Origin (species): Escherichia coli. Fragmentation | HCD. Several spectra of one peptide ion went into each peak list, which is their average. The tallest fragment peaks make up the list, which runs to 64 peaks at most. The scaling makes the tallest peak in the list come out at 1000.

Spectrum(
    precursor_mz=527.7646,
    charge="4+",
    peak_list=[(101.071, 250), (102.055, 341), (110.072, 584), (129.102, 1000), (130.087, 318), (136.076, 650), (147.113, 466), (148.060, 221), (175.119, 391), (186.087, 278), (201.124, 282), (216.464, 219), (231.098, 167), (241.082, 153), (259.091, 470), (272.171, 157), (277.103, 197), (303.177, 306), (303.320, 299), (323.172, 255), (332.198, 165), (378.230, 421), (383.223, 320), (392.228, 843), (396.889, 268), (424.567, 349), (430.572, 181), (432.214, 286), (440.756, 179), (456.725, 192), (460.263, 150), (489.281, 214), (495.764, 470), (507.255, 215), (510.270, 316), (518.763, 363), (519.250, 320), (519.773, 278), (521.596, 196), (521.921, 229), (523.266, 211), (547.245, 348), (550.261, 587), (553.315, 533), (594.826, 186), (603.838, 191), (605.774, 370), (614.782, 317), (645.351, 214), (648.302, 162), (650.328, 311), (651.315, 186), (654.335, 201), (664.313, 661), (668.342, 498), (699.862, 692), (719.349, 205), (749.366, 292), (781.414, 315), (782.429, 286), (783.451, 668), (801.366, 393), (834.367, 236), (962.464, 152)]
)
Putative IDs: {"E(pyro)NGKVTGIVEHKDATDEQR": 0.99}
Molecular formula: C87H142N28O33; Explained intensity: 37%; Species: Escherichia coli
Explained peaks:
m/z 175.119: y1+
m/z 303.177: y2+
m/z 432.214: y3+
m/z 547.245: y4+
m/z 648.302: y5+
m/z 719.349: y6+
m/z 834.367: y7+
m/z 962.464: y8+
m/z 550.261: y9++
m/z 614.782: y10++
m/z 664.313: y11++
m/z 749.366: y13++
m/z 510.270: b5+
m/z 668.342: b7+
m/z 781.414: b8+
m/z 440.756: b9++
m/z 605.774: y10-H2O++
m/z 650.328: b7-H2O+
m/z 651.315: b7-NH3+
m/z 523.266: p-H2O++++
m/z 101.071: immonium Q
m/z 102.055: immonium E
m/z 110.072: immonium H
m/z 782.429: b8+ M+1